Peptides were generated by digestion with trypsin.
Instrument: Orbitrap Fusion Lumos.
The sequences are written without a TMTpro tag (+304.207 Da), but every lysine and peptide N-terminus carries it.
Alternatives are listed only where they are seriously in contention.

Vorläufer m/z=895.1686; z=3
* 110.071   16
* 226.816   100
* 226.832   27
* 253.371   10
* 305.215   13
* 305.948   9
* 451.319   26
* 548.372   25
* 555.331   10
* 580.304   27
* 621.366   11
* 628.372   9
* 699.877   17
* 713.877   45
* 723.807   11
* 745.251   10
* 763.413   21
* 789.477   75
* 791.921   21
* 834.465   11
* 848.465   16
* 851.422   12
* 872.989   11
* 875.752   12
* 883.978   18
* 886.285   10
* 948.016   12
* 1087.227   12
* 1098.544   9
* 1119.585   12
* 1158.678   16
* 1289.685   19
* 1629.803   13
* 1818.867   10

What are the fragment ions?
mz,ion
451.319,y1 +K
548.372,y2 +P
789.477,y5 +PGS
1158.678,y9
1119.585,b7
1289.685,b9 +LG
713.877,b10²⁺ +H
763.413,b11²⁺ +V
791.921,b12²⁺ +G
848.465,b13²⁺ +L
883.978,b14²⁺ +A
948.016,b15²⁺ +Q
110.071,immonium H
305.215,whole tag

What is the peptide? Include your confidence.
VTQLDEELGHVGLAQPGSPK
Reliability: 0.99

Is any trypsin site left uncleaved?
Zero missed sites.

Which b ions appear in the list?
b7, b9, b10, b11, b12, b13, b14 and b15.

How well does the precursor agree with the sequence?
The computed m/z is 895.1685; the error is therefore +0.1 ppm.

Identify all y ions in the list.
y1, y2, y5 and y9.